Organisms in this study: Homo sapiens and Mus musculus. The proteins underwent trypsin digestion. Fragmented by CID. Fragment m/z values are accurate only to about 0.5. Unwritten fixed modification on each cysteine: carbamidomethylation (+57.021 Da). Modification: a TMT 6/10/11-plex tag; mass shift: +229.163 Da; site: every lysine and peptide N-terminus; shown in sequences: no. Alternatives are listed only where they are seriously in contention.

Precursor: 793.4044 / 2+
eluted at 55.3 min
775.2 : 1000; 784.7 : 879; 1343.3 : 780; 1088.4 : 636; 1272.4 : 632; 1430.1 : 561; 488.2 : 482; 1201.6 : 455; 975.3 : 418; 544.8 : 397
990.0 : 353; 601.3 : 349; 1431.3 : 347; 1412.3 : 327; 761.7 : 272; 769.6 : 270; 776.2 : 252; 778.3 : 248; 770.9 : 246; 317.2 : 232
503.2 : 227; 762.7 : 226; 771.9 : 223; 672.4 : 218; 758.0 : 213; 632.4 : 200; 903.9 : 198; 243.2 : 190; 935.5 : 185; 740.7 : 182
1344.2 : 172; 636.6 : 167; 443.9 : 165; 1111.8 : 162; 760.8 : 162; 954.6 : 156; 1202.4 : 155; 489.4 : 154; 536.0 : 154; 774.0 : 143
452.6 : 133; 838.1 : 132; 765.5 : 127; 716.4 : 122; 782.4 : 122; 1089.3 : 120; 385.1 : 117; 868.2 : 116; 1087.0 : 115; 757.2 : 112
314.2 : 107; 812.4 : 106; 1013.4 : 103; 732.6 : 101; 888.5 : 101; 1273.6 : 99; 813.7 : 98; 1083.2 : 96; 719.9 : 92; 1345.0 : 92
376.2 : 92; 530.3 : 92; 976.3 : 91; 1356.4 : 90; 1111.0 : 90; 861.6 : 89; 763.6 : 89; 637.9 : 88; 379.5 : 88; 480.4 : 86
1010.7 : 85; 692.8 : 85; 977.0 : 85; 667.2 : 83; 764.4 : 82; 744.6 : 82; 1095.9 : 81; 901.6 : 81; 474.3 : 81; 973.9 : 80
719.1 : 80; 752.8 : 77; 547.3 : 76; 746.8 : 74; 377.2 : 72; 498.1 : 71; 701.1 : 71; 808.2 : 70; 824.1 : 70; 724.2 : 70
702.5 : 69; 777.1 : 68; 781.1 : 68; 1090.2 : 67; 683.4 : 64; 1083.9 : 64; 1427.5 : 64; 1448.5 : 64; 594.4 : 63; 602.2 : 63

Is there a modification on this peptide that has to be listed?
Modifications to report: none.

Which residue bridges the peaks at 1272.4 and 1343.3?
That is a gap of 70.9, so it matches alanine (A) (residue mass 71.0).

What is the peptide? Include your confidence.
SADESGQALLAASH (prob. 99%)

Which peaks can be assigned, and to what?
314.2 [y3], 317.2 [b1], 385.1 [y4], 498.1 [y5], 503.2 [b3], 632.4 [b4], 701.1 [b5-18], 719.1 [b5], 784.7 [prec-18^2], 975.3 [b8], 976.3 [b8 M+1], 1083.2 [y11], 1088.4 [b9], 1089.3 [b9 M+1], 1201.6 [b10], 1202.4 [b10 M+1], 1272.4 [b11], 1273.6 [b11 M+1], 1343.3 [b12], 1344.2 [b12 M+1]

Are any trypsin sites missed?
Missed sites: 0.

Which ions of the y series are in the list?
y3, y4, y5 and y11.